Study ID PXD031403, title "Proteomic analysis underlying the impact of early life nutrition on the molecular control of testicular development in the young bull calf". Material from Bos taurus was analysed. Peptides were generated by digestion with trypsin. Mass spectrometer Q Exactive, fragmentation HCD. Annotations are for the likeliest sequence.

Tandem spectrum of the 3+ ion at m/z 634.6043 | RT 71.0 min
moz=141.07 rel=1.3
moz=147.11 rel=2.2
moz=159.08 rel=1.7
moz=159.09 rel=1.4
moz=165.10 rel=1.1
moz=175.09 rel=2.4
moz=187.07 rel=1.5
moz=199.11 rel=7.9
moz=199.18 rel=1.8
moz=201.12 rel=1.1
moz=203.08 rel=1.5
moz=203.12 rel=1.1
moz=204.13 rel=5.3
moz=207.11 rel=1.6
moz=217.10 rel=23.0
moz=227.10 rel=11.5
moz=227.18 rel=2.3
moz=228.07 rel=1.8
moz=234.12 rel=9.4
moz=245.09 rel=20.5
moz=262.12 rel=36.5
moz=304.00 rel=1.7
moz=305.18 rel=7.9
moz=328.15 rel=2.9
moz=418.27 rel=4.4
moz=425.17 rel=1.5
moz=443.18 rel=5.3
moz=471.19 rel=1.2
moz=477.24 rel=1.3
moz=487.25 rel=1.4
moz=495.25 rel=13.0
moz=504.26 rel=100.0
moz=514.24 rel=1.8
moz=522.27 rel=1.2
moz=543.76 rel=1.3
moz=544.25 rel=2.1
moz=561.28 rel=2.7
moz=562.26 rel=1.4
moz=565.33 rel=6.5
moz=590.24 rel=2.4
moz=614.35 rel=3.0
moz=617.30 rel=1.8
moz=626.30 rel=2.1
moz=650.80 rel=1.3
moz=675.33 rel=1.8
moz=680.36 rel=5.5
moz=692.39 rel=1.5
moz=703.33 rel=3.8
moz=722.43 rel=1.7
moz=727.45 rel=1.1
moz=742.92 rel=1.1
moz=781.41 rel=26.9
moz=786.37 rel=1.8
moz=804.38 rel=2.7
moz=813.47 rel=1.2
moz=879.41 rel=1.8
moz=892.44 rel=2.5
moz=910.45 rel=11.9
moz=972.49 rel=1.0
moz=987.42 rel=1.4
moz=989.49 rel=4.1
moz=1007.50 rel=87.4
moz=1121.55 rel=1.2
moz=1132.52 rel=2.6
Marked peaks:
147.11,y1
159.08,a2
159.09,W immonium
187.07,b2
650.80,y11^2
987.42,y8
Best hit: GEDNWAELMEVNHDDK (confidence 90%)
Theoretical neutral mass: 1900.7898 Da | Error: +0.7 ppm | Bonds covered: 4 of 15 | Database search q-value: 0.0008 | Source protein: Ankyrin repeat domain 13A (ANKRD13A, F1N545) | Position in protein: 181-196 | Organism: Bos taurus
Further peaks fit a co-eluting peptide: FNPETDFLTGK (2+, m/z 634.81): y2 204.13, b2 262.12, y3 305.18, y4 418.27, y5 565.33, y6 680.36, y7 781.41, y8 910.45, y9 1007.50, y10 1121.55